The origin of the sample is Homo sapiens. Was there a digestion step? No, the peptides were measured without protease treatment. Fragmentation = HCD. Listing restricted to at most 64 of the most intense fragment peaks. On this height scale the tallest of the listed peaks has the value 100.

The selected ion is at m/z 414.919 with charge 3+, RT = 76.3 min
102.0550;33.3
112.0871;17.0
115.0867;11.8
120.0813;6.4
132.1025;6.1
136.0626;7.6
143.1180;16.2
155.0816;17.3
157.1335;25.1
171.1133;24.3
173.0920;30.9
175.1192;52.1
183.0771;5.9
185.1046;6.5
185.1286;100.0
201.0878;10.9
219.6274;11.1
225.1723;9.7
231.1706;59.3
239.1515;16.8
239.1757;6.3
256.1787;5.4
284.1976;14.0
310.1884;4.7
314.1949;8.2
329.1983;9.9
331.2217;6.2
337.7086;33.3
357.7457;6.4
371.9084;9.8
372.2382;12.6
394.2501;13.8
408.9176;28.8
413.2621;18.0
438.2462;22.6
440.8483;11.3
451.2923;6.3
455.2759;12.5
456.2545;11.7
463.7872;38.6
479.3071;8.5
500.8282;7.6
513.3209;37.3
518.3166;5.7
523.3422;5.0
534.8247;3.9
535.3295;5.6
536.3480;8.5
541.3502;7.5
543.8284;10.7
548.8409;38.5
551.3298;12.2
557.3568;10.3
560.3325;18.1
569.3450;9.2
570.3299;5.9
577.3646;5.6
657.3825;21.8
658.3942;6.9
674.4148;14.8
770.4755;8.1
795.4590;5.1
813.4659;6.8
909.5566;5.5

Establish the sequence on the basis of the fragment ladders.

Taking the precursor at m/z 414.919 with its charge of 3+, we get a neutral mass of 1241.735 Da.

y ions read from the C-terminal end; the starting point is water plus a proton (19.018):
y1 175.1192: +156.1014 = R
y2 331.2217: +156.1025 = R
y4 577.3646: +246.1429 = possibly F + V (order not shown)
y5 674.4148: +97.0502 = P
Interval from the last y ion to the full peptide (MH+): 568.33 = a stretch that the mass alone does not identify

b series, read from the N-terminus, starting from a proton (1.007):
b2 201.0878: +200.0805 = possibly A + E, or C + P (order not shown)
b4 456.2545: +255.1667 = possibly R + V (order not shown)
b5 569.3450: +113.0905 = L/I
b7 813.4659: +244.1209 = possibly F + P, or L/I + M (order not shown)
Last b -> MH+ - H2O (whole peptide): 411.27 = a stretch that the mass alone does not identify

The complement of y 577.3646 lies 147.08 from b 813.4659: F
The complement of y 331.2217 lies 99.06 from b 813.4659: V

These steps get as far as <200.0805><255.1667>LPFVRR, leaving the gaps open. Any L could be I.

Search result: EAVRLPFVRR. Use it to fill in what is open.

The gap of 200.0805 is EA, calculated 200.080.
The gap of 255.1667 is VR, calculated 255.170.
Peptide mass: 1241.736 Da (calculated).

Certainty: 0.99
Assignments: 175.1192 -> y1; 331.2217 -> y2; 577.3646 -> y4; 674.4148 -> y5; 337.7086 -> y5++; 394.2501 -> y6++; 557.3568 -> y9++; 371.9084 -> y9+++; 201.0878 -> b2; 456.2545 -> b4; 569.3450 -> b5; 813.4659 -> b7; 534.8247 -> b9++; 314.1949 -> y2-NH3; 413.2621 -> y3-NH3; 560.3325 -> y4-NH3; 657.3825 -> y5-NH3; 329.1983 -> y5-NH3++; 770.4755 -> y6-NH3; 463.7872 -> y7-NH3++; 513.3209 -> y8-NH3++; 548.8409 -> y9-NH3++; 183.0771 -> b2-H2O; 438.2462 -> b4-H2O; 219.6274 -> b4-H2O++; 551.3298 -> b5-H2O; 795.4590 -> b7-H2O; 102.0550 -> a1; 173.0920 -> a2; 541.3502 -> a5; 408.9176 -> prec-H2O+++; 143.1180 -> internal-AV-CO; 171.1133 -> internal-AV; 256.1787 -> internal-VR; 112.0871 -> Imm-R-NH3; 120.0813 -> Imm-F